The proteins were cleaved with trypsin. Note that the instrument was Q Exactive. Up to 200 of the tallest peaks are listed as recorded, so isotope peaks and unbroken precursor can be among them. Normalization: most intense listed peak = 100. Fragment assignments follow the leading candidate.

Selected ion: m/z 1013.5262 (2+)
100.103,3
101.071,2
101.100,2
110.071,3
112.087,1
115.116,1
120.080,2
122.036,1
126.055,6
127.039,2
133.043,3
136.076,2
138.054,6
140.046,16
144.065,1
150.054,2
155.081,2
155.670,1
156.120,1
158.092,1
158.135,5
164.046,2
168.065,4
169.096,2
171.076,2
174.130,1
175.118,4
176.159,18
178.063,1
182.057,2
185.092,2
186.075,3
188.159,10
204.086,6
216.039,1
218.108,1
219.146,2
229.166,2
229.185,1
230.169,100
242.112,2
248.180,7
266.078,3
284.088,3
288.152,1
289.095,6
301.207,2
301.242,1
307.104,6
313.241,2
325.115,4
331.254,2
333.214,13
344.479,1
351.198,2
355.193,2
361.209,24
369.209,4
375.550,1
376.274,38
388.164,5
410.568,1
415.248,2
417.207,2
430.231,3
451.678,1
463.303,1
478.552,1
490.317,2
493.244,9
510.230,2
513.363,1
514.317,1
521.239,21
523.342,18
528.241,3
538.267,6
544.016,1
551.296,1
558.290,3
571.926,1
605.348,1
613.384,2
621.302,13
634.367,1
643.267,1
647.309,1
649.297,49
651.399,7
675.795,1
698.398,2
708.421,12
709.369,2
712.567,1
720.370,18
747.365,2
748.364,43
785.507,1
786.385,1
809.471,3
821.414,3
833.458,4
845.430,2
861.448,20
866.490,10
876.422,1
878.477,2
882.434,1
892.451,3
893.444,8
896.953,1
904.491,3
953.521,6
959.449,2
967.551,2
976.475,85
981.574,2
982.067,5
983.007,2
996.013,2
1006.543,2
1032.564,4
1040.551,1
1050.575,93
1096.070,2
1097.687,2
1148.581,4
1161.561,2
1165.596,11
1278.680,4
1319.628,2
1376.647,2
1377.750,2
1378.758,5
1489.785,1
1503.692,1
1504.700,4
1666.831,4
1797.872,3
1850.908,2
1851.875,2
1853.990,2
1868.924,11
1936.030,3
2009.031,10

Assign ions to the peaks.
376.274 y1, 523.342 y2, 651.399 y3, 708.421 y4, 809.471 y5, 866.490 y6, 953.521 y7, 1050.575 y8, 1165.596 y9, 1278.680 y10, 1377.750 y11, 361.209 b1, 521.239 b2, 649.297 b3, 748.364 b4, 861.448 b5, 976.475 b6, 634.367 y3-NH3, 1032.564 y8-H2O, 1148.581 y9-NH3, 959.449 b6-NH3, 333.214 a1, 493.244 a2, 621.302 a3, 720.370 a4, 833.458 a5, 185.092 int PS, 242.112 int PSG, 289.095 int C[Carbamidomethyl]Q, 388.164 int C[Carbamidomethyl]QV, 528.241 int PSGTGQ, 101.071 immonium Q, 120.080 immonium F, 133.043 immonium C(cam), 230.169 tag ion

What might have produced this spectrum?
[TMT6plex]-MC[Carbamidomethyl]QVIDPSGTGQFK[TMT6plex] (secure, 99%)

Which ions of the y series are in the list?
y1, y2, y3, y4, y5, y6, y7, y8, y9, y10 and y11.

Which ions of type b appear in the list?
b1, b2, b3, b4, b5 and b6.

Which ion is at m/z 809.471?
The annotation at m/z 809.471 is y5, which stands for the last 5 residues (TGQFK), charge 1+.

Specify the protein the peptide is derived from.
EF-hand domain-containing protein (NEMVEDRAFT_v1g209417, A7SAV1), residues 140 to 153.